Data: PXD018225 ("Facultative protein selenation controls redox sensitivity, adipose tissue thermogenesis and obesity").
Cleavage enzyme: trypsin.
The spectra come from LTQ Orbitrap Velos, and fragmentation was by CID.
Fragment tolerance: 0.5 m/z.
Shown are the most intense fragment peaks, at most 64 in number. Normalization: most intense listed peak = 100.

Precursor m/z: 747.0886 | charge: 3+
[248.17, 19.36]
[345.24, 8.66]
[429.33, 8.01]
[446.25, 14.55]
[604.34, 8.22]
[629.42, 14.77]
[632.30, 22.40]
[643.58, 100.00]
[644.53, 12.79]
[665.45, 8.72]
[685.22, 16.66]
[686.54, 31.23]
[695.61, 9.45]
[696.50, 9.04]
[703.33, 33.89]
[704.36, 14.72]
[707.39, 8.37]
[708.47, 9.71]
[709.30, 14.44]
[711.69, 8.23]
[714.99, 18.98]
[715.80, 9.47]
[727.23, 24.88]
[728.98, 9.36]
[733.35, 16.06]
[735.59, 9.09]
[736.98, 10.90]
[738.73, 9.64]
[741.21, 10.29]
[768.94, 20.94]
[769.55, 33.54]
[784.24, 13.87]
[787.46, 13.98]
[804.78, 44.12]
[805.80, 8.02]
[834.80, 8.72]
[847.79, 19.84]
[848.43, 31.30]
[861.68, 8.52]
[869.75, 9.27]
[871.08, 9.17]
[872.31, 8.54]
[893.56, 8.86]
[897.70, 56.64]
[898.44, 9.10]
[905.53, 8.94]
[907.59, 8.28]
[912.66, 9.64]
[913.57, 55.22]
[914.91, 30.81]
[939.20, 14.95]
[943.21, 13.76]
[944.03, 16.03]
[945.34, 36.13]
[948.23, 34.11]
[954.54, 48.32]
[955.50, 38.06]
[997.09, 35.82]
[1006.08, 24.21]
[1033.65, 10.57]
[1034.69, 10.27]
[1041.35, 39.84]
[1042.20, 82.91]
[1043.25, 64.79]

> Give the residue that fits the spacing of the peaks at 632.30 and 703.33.
The interval measures 71.03 and matches alanine (A), residue mass 71.04.

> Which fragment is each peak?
{"446.25": "y4", "954.54": "y9", "768.94": "y13++", "804.78": "y14++", "912.66": "y16++", "948.23": "y17++", "345.24": "b1", "632.30": "b4", "703.33": "b5", "643.58": "b9++", "784.24": "b12++", "848.43": "b13++", "897.70": "b14++", "685.22": "y11++ or b5-H2O", "741.21": "parent-H2O+++", "704.36": "b5 M+1"}

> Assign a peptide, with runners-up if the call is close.
[TMT6plex]-DASEAPAGK[TMT6plex]PALQVPSSR
Assignment confidence: very strong, 99%
Not ruled out: none